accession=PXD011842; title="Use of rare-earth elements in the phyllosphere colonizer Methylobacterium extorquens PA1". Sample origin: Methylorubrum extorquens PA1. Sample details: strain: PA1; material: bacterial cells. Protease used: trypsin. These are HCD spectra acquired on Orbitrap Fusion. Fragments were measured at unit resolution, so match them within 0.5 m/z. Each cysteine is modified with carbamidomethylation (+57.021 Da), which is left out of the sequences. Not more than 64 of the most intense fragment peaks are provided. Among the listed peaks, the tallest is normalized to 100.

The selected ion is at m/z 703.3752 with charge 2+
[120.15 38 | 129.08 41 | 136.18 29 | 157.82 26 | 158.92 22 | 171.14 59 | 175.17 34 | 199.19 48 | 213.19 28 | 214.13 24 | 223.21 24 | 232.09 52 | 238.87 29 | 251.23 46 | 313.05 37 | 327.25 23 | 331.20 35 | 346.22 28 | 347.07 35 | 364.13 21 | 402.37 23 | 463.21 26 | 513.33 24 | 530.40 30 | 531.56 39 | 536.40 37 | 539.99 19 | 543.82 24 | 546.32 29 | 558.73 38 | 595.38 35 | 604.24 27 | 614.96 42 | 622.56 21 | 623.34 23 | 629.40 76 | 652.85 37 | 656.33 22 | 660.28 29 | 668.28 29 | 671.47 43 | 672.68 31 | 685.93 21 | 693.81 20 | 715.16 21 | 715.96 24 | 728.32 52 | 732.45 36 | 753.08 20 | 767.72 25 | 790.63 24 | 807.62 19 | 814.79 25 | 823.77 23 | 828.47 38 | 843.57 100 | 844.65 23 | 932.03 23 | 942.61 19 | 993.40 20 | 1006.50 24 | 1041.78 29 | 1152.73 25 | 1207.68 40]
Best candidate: VVNSYDVVQAVGR
Chance of being right: 99%
Modifications: none
Monoisotopic mass: 1404.7361 Da
Cleavages seen: 11 of 12
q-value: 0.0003
Precursor neutral mass: 1404.736 Da
Labelled peaks:
175.17  y1
232.09  y2
331.20  y3
402.37  y4
530.40  y5
629.40  y6
728.32  y7
843.57  y8
1006.50  y9
1207.68  y11
199.19  b2
313.05  b3
513.33  y5-NH3
546.32  b5-NH3
660.28  b6-H2O
171.14  a2
136.18  immonium Y
844.65  y8+i